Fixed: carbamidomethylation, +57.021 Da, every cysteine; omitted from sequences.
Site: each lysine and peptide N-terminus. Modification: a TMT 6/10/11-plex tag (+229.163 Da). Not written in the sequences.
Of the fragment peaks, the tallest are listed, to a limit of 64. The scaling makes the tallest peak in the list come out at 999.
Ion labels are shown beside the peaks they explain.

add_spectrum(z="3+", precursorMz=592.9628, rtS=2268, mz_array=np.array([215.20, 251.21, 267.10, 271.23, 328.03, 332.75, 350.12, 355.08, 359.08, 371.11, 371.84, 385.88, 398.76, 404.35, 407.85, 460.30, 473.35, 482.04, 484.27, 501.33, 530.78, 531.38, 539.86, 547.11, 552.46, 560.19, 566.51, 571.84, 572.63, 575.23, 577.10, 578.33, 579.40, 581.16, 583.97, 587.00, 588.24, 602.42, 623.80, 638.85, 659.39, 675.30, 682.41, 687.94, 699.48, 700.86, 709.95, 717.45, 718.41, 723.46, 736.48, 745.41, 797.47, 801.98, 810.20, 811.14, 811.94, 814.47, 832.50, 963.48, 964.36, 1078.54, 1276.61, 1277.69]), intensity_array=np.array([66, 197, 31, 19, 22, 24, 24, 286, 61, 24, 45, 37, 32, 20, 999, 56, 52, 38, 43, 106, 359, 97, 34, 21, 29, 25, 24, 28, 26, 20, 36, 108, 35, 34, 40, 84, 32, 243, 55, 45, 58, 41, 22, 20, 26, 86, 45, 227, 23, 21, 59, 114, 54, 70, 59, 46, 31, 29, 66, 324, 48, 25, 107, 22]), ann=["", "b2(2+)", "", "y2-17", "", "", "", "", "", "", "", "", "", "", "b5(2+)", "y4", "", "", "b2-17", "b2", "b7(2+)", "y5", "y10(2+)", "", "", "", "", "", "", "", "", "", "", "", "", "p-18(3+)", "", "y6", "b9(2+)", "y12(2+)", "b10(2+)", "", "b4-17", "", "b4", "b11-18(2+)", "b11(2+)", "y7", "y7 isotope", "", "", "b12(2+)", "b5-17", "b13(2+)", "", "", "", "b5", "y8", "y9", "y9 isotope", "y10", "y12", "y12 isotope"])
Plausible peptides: {"RDPTDMDDAATALR": "99%"}
Explained intensity: 71%; Cleavages seen: 11 of 13; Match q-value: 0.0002; Source protein: Peroxisomal coenzyme A diphosphatase NUDT7 (NUDT7, P0C024); Species: Homo sapiens; Precursor neutral mass: 1775.867 Da

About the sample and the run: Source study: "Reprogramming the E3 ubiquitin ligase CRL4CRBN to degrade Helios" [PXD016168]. The specimen is from Homo sapiens. Sample details: run type: fraction series; strain: Jurkat; material: cells; health: T-cell acute lymphoblastic leukemia cell line; time: 4 hours; tmt channels: vehicle (DMSO) x3, ALV1 1 µM, ALV2 1 µM; fraction: 16. Cleaved with trypsin. The instrument in this experiment was Orbitrap Fusion Lumos; ions were fragmented by CID. Fragment m/z values are accurate only to about 0.5.